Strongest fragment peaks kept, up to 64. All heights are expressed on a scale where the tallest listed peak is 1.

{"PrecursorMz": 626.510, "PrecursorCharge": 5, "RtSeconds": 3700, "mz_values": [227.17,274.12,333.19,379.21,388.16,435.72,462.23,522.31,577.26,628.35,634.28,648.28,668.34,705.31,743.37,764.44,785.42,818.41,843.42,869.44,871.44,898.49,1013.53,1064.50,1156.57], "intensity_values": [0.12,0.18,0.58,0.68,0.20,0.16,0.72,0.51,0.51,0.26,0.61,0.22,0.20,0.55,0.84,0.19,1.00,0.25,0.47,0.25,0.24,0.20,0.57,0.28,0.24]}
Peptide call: GELRDTILDWEDSLPDRDLALAD(cam)EASR, less likely, 35%
Precursor neutral mass: 3127.514 Da
Identified fragments: 227.17 is internal IL; 333.19 is y3; 462.23 is y4; 634.28 is y5; 668.34 is internal PDRDLA; 705.31 is y6; 743.37 is y13^2; 785.42 is b7; 843.42 is y15^2; 871.44 is y8-18; 898.49 is b8; 1013.53 is b9

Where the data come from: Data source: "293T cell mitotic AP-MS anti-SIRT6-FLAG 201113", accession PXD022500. Sample species: Homo sapiens. Recorded for this sample: strain: HEK293T; material: cells; treatment: paclitaxel (mitotic arrest); time: mitosis; medium: DMEM with 10% fetal bovine serum; extract: anti-FLAG immunoprecipitation, in-gel digest. Protein cleavage by trypsin. Spectra were acquired by HCD fragmentation; the instrument was Q Exactive HF.